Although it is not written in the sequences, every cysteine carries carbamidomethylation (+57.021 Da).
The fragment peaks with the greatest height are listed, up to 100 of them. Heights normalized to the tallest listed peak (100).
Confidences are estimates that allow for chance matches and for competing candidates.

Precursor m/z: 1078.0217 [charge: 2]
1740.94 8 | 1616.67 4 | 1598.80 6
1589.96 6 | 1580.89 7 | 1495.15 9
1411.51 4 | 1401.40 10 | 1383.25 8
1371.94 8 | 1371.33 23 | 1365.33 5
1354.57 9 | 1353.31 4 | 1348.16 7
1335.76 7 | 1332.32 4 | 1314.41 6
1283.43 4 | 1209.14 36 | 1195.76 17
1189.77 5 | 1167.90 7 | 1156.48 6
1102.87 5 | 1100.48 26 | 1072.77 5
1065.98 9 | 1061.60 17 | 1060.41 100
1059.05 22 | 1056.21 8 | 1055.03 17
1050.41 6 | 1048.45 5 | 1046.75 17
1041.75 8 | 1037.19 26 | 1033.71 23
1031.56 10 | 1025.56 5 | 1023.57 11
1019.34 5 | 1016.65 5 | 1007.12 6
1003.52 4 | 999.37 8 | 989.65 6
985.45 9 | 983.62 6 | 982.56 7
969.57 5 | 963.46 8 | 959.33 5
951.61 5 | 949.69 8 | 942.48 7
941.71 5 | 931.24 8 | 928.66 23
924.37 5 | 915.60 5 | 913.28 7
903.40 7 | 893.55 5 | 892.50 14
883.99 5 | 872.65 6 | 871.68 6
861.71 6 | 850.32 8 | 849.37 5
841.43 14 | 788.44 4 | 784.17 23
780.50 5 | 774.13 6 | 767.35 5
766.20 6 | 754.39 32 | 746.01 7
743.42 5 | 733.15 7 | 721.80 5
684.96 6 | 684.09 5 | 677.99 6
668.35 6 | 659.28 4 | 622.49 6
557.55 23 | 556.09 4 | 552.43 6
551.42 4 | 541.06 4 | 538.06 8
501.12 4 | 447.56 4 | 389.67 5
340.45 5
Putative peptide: no peptide assigned

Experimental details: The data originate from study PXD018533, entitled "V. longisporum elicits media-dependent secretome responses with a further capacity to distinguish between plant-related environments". Derived from Verticillium longisporum. Conditions of this sample: strain: Vl43; material: culture supernatant (exoproteome); medium: simulated xylem medium; time: 4 days in test medium after 4 days pre-culture. Cleaved with trypsin. Fragmentation was carried out by CID, with LTQ Orbitrap Velos as the instrument. MS2 resolution: low (0.5 m/z tolerance).